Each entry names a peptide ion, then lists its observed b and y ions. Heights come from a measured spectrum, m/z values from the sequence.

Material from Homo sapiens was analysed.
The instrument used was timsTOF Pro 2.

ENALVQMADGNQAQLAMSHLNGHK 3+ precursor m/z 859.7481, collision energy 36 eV
244.09:33[b2] 315.13:79[b3] 428.21:92[b4] 455.24:36[y4] 462.23:89[y8++] 497.75:36[y9++]
527.28:100[b5] 554.29:17[y10++] 618.32:32[y11++] 653.84:9[y12++] 655.34:21[b6] 705.38:27[y6]
786.38:33[b7] 792.41:48[y7] 803.40:32[y15++] 857.42:30[b8] 860.91:77[y16++] 896.43:63[y17++]
923.45:20[y8] 961.95:28[y18++] 994.49:39[y9] 1025.98:27[y19++] 1029.47:44[b10] 1075.52:83[y20++]
1132.06:14[y21++] 1167.58:15[y22++] 1235.63:16[y11] 1306.67:8[y12] 1548.77:48[y14]

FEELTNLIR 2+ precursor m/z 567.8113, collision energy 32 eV
277.12:15[b2] 288.20:31[y2] 401.29:49[y3] 406.16:53[b3] 515.33:49[y4] 616.38:100[y5]
729.46:72[y6] 847.42:51[b7] 858.50:85[y7] 987.55:7[y8]

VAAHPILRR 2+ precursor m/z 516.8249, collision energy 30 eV
379.21:27[b4] 444.30:55[y3] 557.39:42[y4] 589.35:55[b6] 654.44:100[y5] 702.43:45[b7]
862.54:45[y7]

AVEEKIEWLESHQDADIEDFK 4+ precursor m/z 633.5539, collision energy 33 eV
294.18:84[y2] 409.21:30[y3] 419.20:55[y7++] 538.25:55[y4] 609.28:62[y10++] 651.33:79[y5]
652.79:82[y11++] 717.31:100[y12++] 766.36:73[y6] 773.85:34[y13++] 799.42:84[b7] 837.40:15[y7]
931.42:47[y15++] 952.43:47[y8] 987.96:49[y16++] 1080.48:16[y9] 1116.53:27[y18++] 1217.54:59[y10]

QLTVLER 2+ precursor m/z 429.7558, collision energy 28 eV
242.15:27[b2] 304.16:23[y2] 343.20:6[b3] 417.25:64[y3] 516.31:62[y4] 555.35:18[b5]
617.36:100[y5] 730.45:12[y6]

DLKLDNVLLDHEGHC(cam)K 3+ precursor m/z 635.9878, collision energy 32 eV
350.19:78[b6++] 456.26:14[b8++] 498.22:100[y8++] 501.22:40[y4] 570.32:31[b10++] 585.32:33[b5]
661.32:89[y11++] 699.37:18[b6] 703.37:83[b12++] 718.83:85[y12++] 767.33:28[y6] 775.38:94[y13++]
798.44:29[b7] 800.41:57[b14++] 882.35:31[y7] 995.44:29[y8] 1108.52:43[y9]

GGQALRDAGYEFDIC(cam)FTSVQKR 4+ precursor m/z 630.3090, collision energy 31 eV
431.27:37[y3] 433.25:74[y7++] 495.24:60[b10++] 513.26:49[y8++] 530.34:100[y4] 569.81:39[y9++]
617.37:72[y5] 627.32:77[y10++] 698.36:62[b7] 700.85:13[y11++] 718.42:73[y6] 765.37:50[y12++]
769.40:49[b8] 826.42:100[b9] 865.49:48[y7] 1025.52:55[y8] 1253.63:30[y10]

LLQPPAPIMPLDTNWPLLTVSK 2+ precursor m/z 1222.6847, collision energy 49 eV
333.21:67[y3] 355.23:80[b3] 434.26:52[y4] 452.29:80[b4] 547.34:46[y5] 549.34:81[b5]
620.38:93[b6] 717.43:11[b7] 757.48:66[y7] 830.51:67[b8] 961.55:100[b9] 1057.60:42[y9]
1158.65:12[y10] 1171.69:13[b11] 1273.68:40[y11] 1483.82:29[y13] 1614.86:46[y14]

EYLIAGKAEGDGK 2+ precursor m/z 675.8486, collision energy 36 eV
293.11:83[b2] 319.16:42[y3] 376.18:100[y4] 406.20:29[b3] 505.23:45[y5] 519.28:48[b4]
576.26:87[y6] 590.32:35[b5] 761.38:56[y8] 832.42:77[y9] 945.50:54[y10] 1058.58:12[y11]
1147.56:11[b11] 1204.58:11[b12]

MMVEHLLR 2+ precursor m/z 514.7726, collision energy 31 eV
288.20:72[y2] 362.16:100[b3] 538.35:85[y4] 667.39:43[y5] 897.50:80[y7]

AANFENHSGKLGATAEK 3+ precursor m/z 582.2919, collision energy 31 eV
448.24:57[y4] 519.28:100[y5] 549.80:80[y11++] 576.30:35[y6] 606.82:55[y12++] 671.34:32[y13++]
689.38:54[y7] 744.88:43[y14++] 784.34:16[b7] 874.50:28[y9] 961.53:12[y10] 1098.59:12[y11]

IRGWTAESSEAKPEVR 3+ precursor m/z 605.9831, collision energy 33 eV
314.69:17[y5++] 350.21:100[y6++] 500.28:34[y4] 685.38:62[b6] 699.41:64[y6] 901.45:42[b8]
1117.53:58[b10] 1188.56:34[b11]

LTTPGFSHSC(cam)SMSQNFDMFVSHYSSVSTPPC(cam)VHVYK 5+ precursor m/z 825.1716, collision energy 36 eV
500.26:100[y8++] 546.30:61[y4] 805.40:97[y6] 902.46:14[y7] 999.51:82[y8] 1100.56:14[y9]
1306.56:29[b12]

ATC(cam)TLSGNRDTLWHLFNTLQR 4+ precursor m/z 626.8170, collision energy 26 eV
514.79:38[y8++] 517.31:100[y4] 631.35:21[y5] 714.89:26[y11++] 772.40:24[y12++] 778.42:29[y6]
891.50:26[y7] 1036.05:63[y17++]